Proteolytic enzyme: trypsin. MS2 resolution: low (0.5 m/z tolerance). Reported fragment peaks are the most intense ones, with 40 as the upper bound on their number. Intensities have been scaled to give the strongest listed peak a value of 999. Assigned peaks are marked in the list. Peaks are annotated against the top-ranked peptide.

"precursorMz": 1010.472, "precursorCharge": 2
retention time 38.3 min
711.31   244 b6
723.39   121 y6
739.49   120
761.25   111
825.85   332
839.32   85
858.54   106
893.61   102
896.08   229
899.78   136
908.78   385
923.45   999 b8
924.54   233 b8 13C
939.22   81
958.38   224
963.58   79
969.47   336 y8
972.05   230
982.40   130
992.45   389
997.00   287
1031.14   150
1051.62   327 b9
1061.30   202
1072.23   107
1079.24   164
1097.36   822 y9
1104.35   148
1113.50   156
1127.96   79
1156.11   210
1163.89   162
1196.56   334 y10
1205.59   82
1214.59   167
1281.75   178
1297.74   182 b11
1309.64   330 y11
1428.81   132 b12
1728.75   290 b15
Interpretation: FFPGYVLVQM[Oxidation]VMNDASW
Match confidence: 0.70
Other contenders: FFPGYVLVQMVM[Oxidation]NDASW (0.20)
Localization is not certain.
Observed mass: 2018.929 Da